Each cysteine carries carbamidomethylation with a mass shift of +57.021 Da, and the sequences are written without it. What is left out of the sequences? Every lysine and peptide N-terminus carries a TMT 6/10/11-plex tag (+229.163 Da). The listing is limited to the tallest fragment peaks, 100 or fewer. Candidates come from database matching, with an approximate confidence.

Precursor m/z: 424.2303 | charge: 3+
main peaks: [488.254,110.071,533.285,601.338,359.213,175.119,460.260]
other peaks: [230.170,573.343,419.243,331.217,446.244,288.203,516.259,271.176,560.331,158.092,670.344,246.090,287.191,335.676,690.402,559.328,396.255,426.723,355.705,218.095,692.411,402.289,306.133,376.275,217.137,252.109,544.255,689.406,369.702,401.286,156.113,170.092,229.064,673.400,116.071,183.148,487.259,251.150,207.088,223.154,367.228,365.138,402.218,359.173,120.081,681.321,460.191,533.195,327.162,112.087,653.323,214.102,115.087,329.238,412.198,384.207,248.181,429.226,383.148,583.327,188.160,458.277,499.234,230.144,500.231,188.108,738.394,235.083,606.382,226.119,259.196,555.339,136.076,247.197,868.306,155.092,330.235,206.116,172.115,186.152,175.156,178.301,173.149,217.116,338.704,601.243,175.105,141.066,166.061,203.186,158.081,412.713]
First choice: EELHNMLR
Match confidence: 0.99
Mods: only the fixed ones; Calculated mass: 1269.6702 Da; Explained intensity: 73%; Backbone bonds with an ion: 7 of 7; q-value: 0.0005; Observed mass: 1269.669 Da
Peak annotations: 110.071 immonium H, 112.087 immonium R-NH3, 158.092 y1-NH3, 175.119 y1, 218.095 internal-NM-CO, 223.154 internal-LH-CO, 230.170 intact tag, 246.090 internal-NM, 251.150 internal-LH, 252.109 internal-HN, 271.176 y2-NH3, 288.203 y2, 327.162 y5-NH3^2+, 331.217 a1, 335.676 y5^2+, 359.173 internal-NML, 359.213 b1, 369.702 b4^2+, 383.148 internal-HNM, 402.218 y3-NH3, 419.243 y3, 426.723 b5^2+, 460.260 a2, 488.254 b2, 516.259 y4-NH3, 533.285 y4, 573.343 a3, 583.327 b3-H2O, 601.338 b3, 653.323 y5-NH3, 670.344 y5, 738.394 b4

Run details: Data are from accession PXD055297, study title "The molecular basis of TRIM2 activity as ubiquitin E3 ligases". The study's record names Homo sapiens and Mus musculus. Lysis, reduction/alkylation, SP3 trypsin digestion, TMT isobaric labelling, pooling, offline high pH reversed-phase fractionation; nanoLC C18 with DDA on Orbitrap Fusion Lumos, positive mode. Protease: trypsin. The experiment used HCD for fragmentation.